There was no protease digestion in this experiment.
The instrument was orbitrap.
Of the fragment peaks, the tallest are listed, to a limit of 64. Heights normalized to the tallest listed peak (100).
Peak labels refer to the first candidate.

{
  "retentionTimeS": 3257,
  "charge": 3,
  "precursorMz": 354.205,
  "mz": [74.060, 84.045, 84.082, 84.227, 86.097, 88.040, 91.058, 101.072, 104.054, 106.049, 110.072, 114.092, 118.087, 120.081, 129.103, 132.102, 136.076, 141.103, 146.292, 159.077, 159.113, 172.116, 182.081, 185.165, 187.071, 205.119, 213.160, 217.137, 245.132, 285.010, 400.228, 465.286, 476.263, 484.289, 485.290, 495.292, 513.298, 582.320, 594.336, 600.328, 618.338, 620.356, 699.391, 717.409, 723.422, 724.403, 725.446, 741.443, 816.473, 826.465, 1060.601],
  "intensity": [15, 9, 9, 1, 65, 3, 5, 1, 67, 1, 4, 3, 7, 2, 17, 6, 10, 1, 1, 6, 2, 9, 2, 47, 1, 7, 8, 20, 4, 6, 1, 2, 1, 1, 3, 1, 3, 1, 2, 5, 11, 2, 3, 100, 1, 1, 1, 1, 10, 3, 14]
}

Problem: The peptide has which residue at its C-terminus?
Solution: Valine (V)

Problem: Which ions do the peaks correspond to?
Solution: y1 +V at 118.087 | y2 +S at 205.119 | y5 +RKM at 620.356 | y6 +P at 717.409 | y7 +V at 816.473 | y8^2 +L at 465.286 | b2 +ML at 245.132 | b6 at 725.446 | y6-H2O at 699.391 | y7-NH3^2 at 400.228 | a2 at 217.137 | precursor at 1060.601 | int LV-CO at 185.165 | int LV at 213.160 | int PRKM at 513.298 | int PRKMS at 600.328 | imm K-NH3 at 84.082 | imm L/I at 86.097 | imm M at 104.054

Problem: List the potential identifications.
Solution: MLVPRKMSV (prob. 0.99)